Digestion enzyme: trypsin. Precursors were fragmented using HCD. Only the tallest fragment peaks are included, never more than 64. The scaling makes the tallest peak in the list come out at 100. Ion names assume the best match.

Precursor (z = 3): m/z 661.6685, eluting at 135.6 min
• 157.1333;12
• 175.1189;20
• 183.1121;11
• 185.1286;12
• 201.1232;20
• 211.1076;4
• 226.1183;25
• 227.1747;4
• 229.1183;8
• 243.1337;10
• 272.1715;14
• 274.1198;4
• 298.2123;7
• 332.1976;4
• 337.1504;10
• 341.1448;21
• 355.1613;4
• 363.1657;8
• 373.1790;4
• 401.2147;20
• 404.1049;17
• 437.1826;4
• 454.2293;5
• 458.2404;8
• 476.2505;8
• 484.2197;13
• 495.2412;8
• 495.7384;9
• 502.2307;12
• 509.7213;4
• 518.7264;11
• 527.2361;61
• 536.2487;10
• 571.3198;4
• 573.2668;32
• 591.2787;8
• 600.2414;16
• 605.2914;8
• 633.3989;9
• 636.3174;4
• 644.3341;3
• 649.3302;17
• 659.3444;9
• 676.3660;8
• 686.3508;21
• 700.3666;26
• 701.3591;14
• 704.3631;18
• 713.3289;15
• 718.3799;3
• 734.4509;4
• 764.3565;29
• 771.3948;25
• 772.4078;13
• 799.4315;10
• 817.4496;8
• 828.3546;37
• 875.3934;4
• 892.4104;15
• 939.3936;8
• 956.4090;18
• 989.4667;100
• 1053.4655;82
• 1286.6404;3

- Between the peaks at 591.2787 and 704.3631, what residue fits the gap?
  The distance between the peaks is 113.0844, which fits the residue mass of leucine or isoleucine (L/I), 113.0841.

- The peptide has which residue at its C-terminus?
  Arginine, i.e. R.

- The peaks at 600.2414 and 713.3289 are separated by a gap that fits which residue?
  The gap amounts to 113.0875; the matching residue is leucine or isoleucine (L/I) at residue mass 113.0841.

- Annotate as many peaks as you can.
  157.1333 [internal AL-28] | 175.1189 [y1] | 185.1286 [internal AL] | 201.1232 [a2] | 211.1076 [b2-18] | 226.1183 [internal PQ] | 227.1747 [internal LL] | 229.1183 [b2] | 298.2123 [internal ALL] | 332.1976 [internal FAL] | 341.1448 [internal PQD] | 355.1613 [b4-18] | 363.1657 [internal GSFA] | 437.1826 [y3] | 454.2293 [internal IPQD] | 495.2412 [y8-64^2] | 495.7384 [y8-64^2 13C] | 502.2307 [b5-18] | 518.7264 [y8-17^2] | 527.2361 [y8^2] | 536.2487 [y4-64] | 573.2668 [b6-18] | 591.2787 [b6] | 600.2414 [y4] | 649.3302 [y5-64] | 676.3660 [a7] | 686.3508 [b7-18] | 704.3631 [b7] | 713.3289 [y5] | 764.3565 [y6-64] | 799.4315 [b8-18] | 817.4496 [b8] | 828.3546 [y6] | 892.4104 [y7-64] | 939.3936 [y7-17] | 956.4090 [y7] | 989.4667 [y8-64] | 1053.4655 [y8]

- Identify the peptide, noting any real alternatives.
  #1 EVGSFALLIPQDLYM[+15.9949]DR (secure)

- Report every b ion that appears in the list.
  b2, b6, b7 and b8.

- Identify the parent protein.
  Uncharacterized protein (Bd2212, Q6ML11, Bdellovibrio bacteriovorus), residues 228 to 244.

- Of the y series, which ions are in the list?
  y1, y3, y4, y5, y6, y7 and y8.

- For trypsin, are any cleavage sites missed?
  There are none.